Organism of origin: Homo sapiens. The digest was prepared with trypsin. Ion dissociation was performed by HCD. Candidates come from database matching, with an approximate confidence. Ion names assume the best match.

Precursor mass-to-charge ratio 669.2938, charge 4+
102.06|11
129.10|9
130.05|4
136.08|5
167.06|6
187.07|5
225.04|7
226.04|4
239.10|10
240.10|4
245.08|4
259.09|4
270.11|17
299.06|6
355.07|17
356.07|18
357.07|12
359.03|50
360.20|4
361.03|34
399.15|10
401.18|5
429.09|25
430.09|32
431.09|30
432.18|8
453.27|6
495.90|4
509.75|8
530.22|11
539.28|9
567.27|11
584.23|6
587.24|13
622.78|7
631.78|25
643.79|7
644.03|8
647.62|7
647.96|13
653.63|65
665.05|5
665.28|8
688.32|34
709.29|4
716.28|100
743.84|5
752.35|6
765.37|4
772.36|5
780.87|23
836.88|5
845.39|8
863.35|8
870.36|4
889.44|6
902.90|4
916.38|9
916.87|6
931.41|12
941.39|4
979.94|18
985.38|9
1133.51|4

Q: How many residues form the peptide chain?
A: The peptide has 24 residues.

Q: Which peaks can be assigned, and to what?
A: 102.06 is imm E; 187.07 is internal-EG; 245.08 is internal-ED; 270.11 is internal-PGD; 360.20 is y3; 399.15 is internal-EPGD; 401.18 is b3; 509.75 is y9^2; 530.22 is b4; 567.27 is y10^2; 587.24 is b5; 622.78 is y11-18^2; 631.78 is y11^2; 653.63 is y18^3; 688.32 is y12^2; 716.28 is b6; 743.84 is y13-17^2; 752.35 is y13^2; 772.36 is y14-17^2; 780.87 is y14^2; 836.88 is y15-17^2; 845.39 is y15^2; 870.36 is b8; 889.44 is y8; 902.90 is y16^2; 931.41 is y17^2; 979.94 is y18^2; 985.38 is b9; 1133.51 is y10

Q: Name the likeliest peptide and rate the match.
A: {"REDEGEPGDEGQLEDEGSQEKQGR": 0.99}

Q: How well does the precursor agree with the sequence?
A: Calculation gives m/z 669.2919, hence an error of +2.8 ppm.

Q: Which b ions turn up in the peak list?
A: b3, b4, b5, b6, b8 and b9.